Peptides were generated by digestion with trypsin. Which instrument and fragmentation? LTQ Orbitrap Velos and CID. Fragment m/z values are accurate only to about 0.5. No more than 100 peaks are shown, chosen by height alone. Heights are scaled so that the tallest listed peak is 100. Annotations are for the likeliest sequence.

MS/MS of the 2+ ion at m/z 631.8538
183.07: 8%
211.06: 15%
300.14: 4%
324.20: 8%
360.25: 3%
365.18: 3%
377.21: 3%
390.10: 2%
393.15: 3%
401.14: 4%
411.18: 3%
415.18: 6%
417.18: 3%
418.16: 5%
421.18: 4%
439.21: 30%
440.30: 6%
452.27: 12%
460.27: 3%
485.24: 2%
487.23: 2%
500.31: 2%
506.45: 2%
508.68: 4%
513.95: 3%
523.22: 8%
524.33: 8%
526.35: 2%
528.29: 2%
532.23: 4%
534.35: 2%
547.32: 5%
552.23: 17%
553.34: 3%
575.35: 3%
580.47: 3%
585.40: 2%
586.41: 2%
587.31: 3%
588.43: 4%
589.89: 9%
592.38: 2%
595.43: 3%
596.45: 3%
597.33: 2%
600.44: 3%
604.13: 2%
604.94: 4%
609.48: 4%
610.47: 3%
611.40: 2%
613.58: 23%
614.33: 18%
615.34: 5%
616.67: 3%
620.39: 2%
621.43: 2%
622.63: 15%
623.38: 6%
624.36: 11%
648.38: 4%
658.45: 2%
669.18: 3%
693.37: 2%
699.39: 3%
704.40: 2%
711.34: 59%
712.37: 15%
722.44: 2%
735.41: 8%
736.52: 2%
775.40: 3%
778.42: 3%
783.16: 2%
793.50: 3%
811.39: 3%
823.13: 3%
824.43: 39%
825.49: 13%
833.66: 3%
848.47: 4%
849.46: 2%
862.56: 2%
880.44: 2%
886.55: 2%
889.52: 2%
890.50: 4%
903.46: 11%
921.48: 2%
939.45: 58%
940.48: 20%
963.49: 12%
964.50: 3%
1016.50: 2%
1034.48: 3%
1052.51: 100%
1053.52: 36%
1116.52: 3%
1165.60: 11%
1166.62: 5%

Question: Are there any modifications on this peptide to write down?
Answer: No, none.

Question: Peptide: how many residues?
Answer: 12 residues long.

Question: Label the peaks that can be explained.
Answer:
m/z 365.18: y3
m/z 452.27: y4
m/z 523.22: y5
m/z 624.36: y6
m/z 711.34: y7
m/z 824.43: y8
m/z 939.45: y9
m/z 1052.51: y10
m/z 1165.60: y11
m/z 211.06: b2
m/z 324.20: b3
m/z 439.21: b4
m/z 552.23: b5
m/z 811.39: b8
m/z 1116.52: b11
m/z 693.37: y7-18
m/z 921.48: y9-18
m/z 1034.48: y10-18
m/z 421.18: b4-18
m/z 534.35: b5-18
m/z 722.44: b7-18
m/z 793.50: b8-18
m/z 880.44: b9-18
m/z 183.07: a2
m/z 411.18: a4
m/z 524.33: a5
m/z 622.63: precursor-18^2
m/z 440.30: b4 iso1
m/z 553.34: b5 iso1
m/z 712.37: y7 iso1
m/z 825.49: y8 iso1
m/z 940.48: y9 iso1
m/z 1053.52: y10 iso1
m/z 1166.62: y11 iso1

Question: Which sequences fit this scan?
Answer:
  PLLDLSTASFAK [0.99]

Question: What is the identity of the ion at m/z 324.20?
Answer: The peak at m/z 324.20 is assigned to b3, which represents the first 3 residues (PLL), charge 1+.

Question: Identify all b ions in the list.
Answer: b2, b3, b4, b5, b8 and b11.

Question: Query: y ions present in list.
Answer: y3, y4, y5, y6, y7, y8, y9, y10 and y11.